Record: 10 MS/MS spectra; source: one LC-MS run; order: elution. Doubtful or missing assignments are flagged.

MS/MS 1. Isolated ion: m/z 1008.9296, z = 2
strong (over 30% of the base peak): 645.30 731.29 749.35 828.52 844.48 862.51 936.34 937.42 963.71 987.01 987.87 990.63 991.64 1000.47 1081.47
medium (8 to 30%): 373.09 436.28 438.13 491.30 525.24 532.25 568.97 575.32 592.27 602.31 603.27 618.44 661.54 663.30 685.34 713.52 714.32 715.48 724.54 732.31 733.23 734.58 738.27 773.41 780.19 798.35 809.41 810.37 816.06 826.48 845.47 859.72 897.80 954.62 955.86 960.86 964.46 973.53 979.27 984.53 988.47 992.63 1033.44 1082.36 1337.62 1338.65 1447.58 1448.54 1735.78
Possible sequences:
- YTC(cam)QPC(cam)RDQQMLC(cam)TR	probable, 90%
Labelled peaks:
436.28: y3
936.34: y7
1081.47: b8
1337.62: b10
663.30: y5-NH3
1033.44: y8-H2O
1447.58: y11-NH3
1735.78: y13-NH3
525.24: a4
937.42: y7 isotope
1082.36: b8 isotope
1448.54: y11-NH3 isotope

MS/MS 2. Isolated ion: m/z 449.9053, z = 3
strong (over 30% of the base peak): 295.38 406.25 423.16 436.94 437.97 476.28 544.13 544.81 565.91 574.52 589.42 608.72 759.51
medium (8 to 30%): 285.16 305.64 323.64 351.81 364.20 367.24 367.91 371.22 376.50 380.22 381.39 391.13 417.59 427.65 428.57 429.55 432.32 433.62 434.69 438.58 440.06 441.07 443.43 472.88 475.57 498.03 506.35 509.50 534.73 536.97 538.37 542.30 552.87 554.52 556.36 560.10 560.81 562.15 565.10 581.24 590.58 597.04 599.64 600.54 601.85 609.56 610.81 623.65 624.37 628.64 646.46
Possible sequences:
- EEALMKGDVISR	uncertain, 60%
- TSKAEELLAEEK	outside chance, 10%
- anything else	outside chance, 30%
More than one peptide fits the precursor and some of the fragments.
Labelled peaks (top candidate):
589.42: y5
295.38: y5++
646.46: y6
443.43: b4
351.81: b6++
759.51: b7
544.13: b10++
556.36: b5-H2O
590.58: y5 isotope

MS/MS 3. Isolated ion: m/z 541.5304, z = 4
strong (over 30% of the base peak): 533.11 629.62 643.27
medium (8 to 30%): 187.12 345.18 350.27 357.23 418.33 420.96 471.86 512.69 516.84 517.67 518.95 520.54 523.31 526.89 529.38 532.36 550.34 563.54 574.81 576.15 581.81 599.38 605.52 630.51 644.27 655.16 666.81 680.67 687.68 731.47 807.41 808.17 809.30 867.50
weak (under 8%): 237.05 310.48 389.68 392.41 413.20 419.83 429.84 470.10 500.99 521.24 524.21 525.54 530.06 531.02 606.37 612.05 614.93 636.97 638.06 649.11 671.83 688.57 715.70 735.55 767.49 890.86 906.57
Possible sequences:
- VHLAEPSGDPAREC(cam)KEIVR	secure, 99%
Labelled peaks:
629.62: y10++
807.41: y14++
581.81: y15+++
605.52: y16+++
643.27: y17+++
237.05: b2
350.27: b3
420.96: b4
680.67: b13++

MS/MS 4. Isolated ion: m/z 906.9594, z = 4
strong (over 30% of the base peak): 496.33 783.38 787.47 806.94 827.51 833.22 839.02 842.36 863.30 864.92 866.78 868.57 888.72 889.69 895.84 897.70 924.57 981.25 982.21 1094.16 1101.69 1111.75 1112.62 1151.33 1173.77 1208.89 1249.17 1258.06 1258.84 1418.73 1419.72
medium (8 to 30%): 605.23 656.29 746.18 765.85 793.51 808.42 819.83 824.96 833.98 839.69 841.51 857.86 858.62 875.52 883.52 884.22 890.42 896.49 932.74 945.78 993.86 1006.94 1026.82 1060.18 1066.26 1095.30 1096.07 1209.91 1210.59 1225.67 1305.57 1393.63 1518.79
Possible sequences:
- SGRLETQEPLPAGSSEHLANINNPTAVADNKHTR	probable, 90%
Labelled peaks:
841.51: y7
993.86: y18++
1101.69: y20++
1173.77: y22++
1258.06: y24++
1111.75: b10
605.23: b11++
945.78: b18++
981.25: b19++
883.52: b8-H2O
1208.89: b23++ or b11

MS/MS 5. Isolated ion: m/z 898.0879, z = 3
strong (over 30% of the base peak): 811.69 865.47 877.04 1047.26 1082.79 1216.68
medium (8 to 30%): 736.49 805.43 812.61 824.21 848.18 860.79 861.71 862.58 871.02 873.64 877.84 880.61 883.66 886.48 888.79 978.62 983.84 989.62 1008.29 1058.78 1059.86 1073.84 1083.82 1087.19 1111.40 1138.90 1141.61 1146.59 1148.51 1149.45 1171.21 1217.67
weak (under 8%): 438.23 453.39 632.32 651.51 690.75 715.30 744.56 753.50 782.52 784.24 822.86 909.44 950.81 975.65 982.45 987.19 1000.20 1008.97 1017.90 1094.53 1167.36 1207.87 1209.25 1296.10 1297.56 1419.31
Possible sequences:
- LM(ox)HMADTIEEGTMPKEMSDIIQR	favoured, 65%
- LMHM(ox)ADTIEEGTMPKEMSDIIQR	outside chance, 25%
The peaks do not settle the modification site.
Labelled peaks (top candidate):
862.58: y7
1216.68: y10
753.50: y13++
989.62: y17++
1047.26: y18++
1148.51: y20++
811.69: y21+++
860.79: y22+++
715.30: b6
744.56: y13-H2O++
873.64: y15-H2O++
1082.79: y19++ or b19++
1138.90: b20++ or y20-H2O++
1217.67: y10 isotope

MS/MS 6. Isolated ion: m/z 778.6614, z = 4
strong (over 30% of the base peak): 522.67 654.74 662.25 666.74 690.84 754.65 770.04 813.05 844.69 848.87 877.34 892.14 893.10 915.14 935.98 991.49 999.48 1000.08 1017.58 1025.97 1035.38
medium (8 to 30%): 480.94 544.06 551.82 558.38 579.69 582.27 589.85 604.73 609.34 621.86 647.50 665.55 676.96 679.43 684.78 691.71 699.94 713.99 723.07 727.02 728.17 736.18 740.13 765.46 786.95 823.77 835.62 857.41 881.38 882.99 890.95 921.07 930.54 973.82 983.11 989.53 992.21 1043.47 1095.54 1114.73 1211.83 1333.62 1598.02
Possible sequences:
- SKVQSLTDALAQSSASLTSSQDKNLYLQK	probable, 90%
Labelled peaks:
662.25: y11++
813.05: y14++
848.87: y15++
892.14: y16++
935.98: y17++
999.48: y18++
666.74: y18+++
1035.38: y19++
728.17: y20+++
930.54: b9
1043.47: b10
522.67: b10++
1114.73: b11
621.86: b12++
665.55: b13++
844.69: b17++
882.99: y16-H2O++
699.94: b14-H2O++
835.62: b17-H2O++

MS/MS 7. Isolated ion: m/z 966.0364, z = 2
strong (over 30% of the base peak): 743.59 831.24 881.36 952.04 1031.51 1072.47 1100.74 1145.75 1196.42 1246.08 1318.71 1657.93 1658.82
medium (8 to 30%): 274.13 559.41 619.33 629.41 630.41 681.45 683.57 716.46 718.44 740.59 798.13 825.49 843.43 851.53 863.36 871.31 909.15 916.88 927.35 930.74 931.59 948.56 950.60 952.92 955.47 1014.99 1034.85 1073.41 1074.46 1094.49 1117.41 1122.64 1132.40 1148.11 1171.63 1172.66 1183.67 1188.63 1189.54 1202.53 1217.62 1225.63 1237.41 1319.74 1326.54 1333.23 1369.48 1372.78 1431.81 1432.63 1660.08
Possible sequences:
- VAISELFAKNDLAAVDVR	secure, 99%
Labelled peaks:
274.13: y2
559.41: y5
630.41: y6
743.59: y7
1100.74: y10
1318.71: y12
1431.81: y13
716.46: y13++
881.36: y16++
1188.63: b11
1372.78: b13
1657.93: b16
1171.63: y11 or b11-NH3
1189.54: b11 isotope
1319.74: y12 isotope
1432.63: y13 isotope
1658.82: b16 isotope

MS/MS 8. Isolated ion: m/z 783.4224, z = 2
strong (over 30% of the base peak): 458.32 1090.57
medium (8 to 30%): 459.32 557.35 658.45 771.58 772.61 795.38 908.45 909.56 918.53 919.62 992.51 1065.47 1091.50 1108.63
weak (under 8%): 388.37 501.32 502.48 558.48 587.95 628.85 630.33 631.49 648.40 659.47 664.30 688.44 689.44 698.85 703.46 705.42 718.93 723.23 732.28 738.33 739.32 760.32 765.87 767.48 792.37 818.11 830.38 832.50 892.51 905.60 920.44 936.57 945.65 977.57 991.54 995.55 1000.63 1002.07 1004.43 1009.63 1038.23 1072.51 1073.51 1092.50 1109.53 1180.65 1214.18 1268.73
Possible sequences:
- IGQSDFFLTVPVSR	secure, 99%
Labelled peaks:
458.32: y4
557.35: y5
658.45: y6
771.58: y7
918.53: y8
1065.47: y9
1180.65: y10
501.32: b5
648.40: b6
795.38: b7
908.45: b8
1009.63: b9
1108.63: b10
630.33: b6-H2O
991.54: b9-H2O
992.51: b9-NH3
1090.57: b10-H2O
459.32: y4 isotope
502.48: b5 isotope
558.48: y5 isotope
631.49: b6-H2O isotope
659.47: y6 isotope
772.61: y7 isotope
919.62: y8 isotope
1091.50: b10-H2O isotope
1109.53: b10 isotope

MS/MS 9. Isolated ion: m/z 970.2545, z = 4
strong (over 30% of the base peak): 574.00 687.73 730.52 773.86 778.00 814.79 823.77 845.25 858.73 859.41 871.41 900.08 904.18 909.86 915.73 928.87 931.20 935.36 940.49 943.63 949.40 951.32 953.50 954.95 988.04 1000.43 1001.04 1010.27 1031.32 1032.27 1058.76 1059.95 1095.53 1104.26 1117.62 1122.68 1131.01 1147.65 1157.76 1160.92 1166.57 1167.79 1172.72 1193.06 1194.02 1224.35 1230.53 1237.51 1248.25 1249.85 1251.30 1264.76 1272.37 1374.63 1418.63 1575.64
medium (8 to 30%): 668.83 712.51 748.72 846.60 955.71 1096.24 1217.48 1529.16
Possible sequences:
- GAMSTEQIKKTEEIVNGMIEAAKPVYTLDC(cam)PLAAAK	probable, 90%
Labelled peaks:
730.52: y7
1418.63: y13
1058.76: y29+++
1095.53: b20++
1131.01: b21++
1230.53: b23++
712.51: y7-H2O
748.72: b21-H2O+++ or b21-NH3+++
845.25: y8 or y16++
1031.32: b19++ or y19++
1166.57: y22++ or b22++

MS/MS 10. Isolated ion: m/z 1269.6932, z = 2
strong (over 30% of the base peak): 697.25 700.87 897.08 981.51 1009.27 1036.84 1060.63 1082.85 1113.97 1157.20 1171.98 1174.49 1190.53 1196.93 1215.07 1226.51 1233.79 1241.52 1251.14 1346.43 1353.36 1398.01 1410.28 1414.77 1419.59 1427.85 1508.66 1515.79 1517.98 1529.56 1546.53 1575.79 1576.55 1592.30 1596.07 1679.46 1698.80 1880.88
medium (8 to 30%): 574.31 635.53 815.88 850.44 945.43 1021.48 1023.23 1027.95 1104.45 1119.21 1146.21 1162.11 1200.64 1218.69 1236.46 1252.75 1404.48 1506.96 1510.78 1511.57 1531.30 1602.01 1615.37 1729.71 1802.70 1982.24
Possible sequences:
- C(cam)AEIFVGGQSIGKLGVLHPDVITK	probable, 90%
Labelled peaks:
1729.71: b17
1146.21: b22++
945.43: b9-NH3
1021.48: y9 or a10

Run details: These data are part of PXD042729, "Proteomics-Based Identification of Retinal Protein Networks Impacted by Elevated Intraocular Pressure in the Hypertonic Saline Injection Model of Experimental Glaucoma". Sample: Rattus norvegicus. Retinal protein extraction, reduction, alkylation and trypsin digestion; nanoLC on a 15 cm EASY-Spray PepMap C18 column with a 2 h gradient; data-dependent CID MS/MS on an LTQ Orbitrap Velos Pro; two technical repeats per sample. Recorded for this sample: strain: Brown Norway; material: retina. Digestion of the proteins employed trypsin. What were the spectra measured on? LTQ Orbitrap Velos. Fragments were measured at unit resolution, so match them within 0.5 m/z.